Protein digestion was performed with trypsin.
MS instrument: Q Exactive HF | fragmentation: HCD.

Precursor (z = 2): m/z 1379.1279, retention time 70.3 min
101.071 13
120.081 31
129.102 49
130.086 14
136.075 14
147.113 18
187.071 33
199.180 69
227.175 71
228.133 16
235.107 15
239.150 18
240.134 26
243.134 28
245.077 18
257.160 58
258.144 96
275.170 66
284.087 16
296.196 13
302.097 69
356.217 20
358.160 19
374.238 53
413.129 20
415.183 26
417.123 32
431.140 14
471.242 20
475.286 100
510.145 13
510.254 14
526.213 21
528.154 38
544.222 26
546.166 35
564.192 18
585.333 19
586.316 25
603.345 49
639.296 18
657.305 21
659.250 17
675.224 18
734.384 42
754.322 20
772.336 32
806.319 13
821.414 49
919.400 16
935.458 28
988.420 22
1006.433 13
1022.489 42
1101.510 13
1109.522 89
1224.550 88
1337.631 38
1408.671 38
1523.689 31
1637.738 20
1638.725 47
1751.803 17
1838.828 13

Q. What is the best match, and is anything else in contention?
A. {"LLEDGEDFSLN[+0.9840]DALDSSNSMQTVQK": "95%"}

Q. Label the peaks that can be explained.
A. y1 +K = 147.11; y2 +Q = 275.17; y3 +V = 374.24; y4 +T = 475.29; y5 +Q = 603.35; y6 +M = 734.38; y7 +S = 821.41; y8 +N = 935.46; y9 +S = 1022.49; y10 +S = 1109.52; y11 +D = 1224.55; y12 +L = 1337.63; y13 +A = 1408.67; y14 +D = 1523.69; y15 +N[+0.9840] = 1638.73; y16 +L = 1751.80; y17 +S = 1838.83; b2 +LL = 227.18; b3 +E = 356.22; b4 +D = 471.24; b6 +GE = 657.31; b7 +D = 772.34; b8 +F = 919.40; b9 +S = 1006.43; y1-18 = 129.10; y1-17 = 130.09; y2-18 = 257.16; y2-17 = 258.14; y5-18 = 585.33; y5-17 = 586.32; b5-18 = 510.25; b6-18 = 639.30; b7-18 = 754.32; b9-18 = 988.42; b10-18 = 1101.51; a2 = 199.18; internal-GE = 187.07; internal-VQ = 228.13; internal-FS = 235.11; internal-LE = 243.13; internal-ED = 245.08; internal-EDG-18 = 284.09; internal-EDG = 302.10; internal-LED = 358.16; internal-LEDG = 415.18; internal-DGED = 417.12; internal-EDGE = 431.14; immonium Q = 101.07; immonium F = 120.08

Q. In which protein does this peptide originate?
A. Keratin, type I cytoskeletal 18 (Krt18, P05784), residues 376 to 400.

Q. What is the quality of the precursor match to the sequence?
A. Calculation gives m/z 1379.1240, hence an error of +2.8 ppm.

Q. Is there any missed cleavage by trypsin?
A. Zero missed sites.

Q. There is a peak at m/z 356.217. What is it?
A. mz=356.217; ion=b3; description=the first 3 residues (LLE), charge 1+